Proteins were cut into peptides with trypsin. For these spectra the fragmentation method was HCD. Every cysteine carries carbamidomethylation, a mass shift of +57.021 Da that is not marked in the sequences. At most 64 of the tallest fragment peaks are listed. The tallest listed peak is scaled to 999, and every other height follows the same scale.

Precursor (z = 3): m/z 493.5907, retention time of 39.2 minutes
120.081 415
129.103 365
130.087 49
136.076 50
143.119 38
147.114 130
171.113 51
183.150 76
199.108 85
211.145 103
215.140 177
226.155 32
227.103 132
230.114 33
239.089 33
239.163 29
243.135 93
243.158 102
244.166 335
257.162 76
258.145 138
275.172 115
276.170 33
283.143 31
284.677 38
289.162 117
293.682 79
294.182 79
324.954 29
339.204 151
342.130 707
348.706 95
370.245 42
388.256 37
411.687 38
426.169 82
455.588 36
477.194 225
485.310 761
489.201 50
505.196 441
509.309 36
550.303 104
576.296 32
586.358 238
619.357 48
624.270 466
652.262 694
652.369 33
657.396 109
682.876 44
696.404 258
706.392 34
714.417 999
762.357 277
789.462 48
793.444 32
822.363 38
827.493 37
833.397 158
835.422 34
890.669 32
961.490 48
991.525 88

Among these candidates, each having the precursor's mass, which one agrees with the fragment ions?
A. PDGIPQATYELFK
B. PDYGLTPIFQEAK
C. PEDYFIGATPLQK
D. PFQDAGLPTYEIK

C

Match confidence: 99%
Interpreted peaks: y1 147.114; y2 275.172; y3 388.256; y4 485.310; y4^2 243.158; y5 586.358; y5^2 293.682; y6 657.396; y7 714.417; y8 827.493; b2 227.103; b3 342.130; b4 505.196; b5 652.262; b7 822.363; y1-H2O 129.103; y1-NH3 130.087; y2-H2O 257.162; y2-NH3 258.145; y3-H2O 370.245; y5-H2O^2 284.677; y7-H2O 696.404; y7-H2O^2 348.706; a2 199.108; a5 624.270; internal IG-CO 143.119; internal IG 171.113; internal PL-CO 183.150; internal PL 211.145; internal GAT 230.114; internal PLQ 339.204; internal DYF 426.169; F immonium 120.081; Y immonium 136.076